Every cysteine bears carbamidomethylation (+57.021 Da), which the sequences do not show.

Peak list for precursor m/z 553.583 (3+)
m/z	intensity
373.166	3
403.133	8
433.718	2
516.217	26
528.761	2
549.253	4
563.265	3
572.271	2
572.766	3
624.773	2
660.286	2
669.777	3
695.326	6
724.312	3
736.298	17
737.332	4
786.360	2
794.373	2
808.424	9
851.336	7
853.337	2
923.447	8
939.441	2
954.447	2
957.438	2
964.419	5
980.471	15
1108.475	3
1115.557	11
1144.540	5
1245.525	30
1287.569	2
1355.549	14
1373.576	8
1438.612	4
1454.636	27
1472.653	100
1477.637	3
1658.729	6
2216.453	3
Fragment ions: y3 +SCH at 403.133; y4 +L at 516.217; y6 +GY at 736.298; y7 +D at 851.336; y8 +L at 964.419; y10 +SG at 1108.475; y11 +H at 1245.525; y12 +Q at 1373.576; y13 +V at 1472.653; y14(2+) +V at 786.360; b8 at 808.424; b9 +D at 923.447; b10 +G at 980.471; b11(2+) +Y at 572.271; y12-18 at 1355.549; y13-18 at 1454.636; b11-18(2+) at 563.265; int. SGLD at 373.166
Top hit: SVVQHSGLDGYLSCH 99%
Chemical formula: C70H107N21O24S; Calculated monoisotopic mass: 1657.7519 Da; From protein: Methyltransferase domain-containing protein (PDIGIT_LOCUS9008, A0A9W4UH79); Species: Periconia digitata; Observed mass: 1657.727 Da

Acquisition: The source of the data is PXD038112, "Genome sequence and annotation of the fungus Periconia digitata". Sample species: Periconia digitata. The sample: strain: Y3 (CNCM I-4278); material: mycelium. The digest was prepared with trypsin. Spectra were acquired on timsTOF Pro.